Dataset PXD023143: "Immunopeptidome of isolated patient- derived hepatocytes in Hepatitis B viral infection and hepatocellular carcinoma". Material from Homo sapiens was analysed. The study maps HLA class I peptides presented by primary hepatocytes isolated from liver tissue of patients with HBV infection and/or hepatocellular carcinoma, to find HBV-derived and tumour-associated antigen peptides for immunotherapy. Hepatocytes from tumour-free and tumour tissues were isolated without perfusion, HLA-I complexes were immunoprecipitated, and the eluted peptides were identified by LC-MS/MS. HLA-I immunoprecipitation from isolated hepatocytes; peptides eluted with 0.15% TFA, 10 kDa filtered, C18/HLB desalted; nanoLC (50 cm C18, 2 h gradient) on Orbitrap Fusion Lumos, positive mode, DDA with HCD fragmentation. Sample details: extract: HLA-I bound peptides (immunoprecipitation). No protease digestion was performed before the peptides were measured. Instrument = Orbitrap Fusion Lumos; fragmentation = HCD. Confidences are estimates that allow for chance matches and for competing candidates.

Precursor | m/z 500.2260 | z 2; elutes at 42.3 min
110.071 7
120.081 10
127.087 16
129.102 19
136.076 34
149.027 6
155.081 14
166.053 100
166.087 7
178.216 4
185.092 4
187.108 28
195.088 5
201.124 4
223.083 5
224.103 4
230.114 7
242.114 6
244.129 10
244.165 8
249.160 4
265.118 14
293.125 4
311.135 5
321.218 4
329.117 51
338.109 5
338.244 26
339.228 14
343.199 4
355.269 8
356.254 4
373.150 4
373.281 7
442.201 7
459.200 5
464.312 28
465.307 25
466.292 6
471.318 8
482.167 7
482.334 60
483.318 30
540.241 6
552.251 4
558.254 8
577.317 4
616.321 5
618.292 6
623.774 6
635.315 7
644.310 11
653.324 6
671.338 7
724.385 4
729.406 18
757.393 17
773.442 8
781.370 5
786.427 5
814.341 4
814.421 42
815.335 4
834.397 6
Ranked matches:
- GPSSTQLYM[Oxidation], very strong, 99%
Modifications: oxidation on M9 | Formula: C42H66N10O16S | Theoretical neutral mass: 998.4379 Da | Mass error: -0.5 ppm | Backbone bonds with an ion: 5 of 8 | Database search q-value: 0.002 | Protein: Cytoplasmic FMR1-interacting protein 1 (CYFIP1, Q7L576) | Location: 553-561 | Protein's organism: Homo sapiens | Observed mass: 998.437 Da | Order not fixed by the main ion series: G1-P2, S4-Q6
Fragment matches:
127.087	a2
136.076	imm Y
155.081	b2
166.053	y1
224.103	b3-H2O
242.114	b3
265.118	y2-CH4SO
311.135	b4-H2O
329.117	y2
343.199	int TQL
442.201	y3
540.241	b6-H2O
552.251	y4-H2O
558.254	b6
653.324	b7-H2O
671.338	b7
781.370	y7-CH4SO
834.397	b8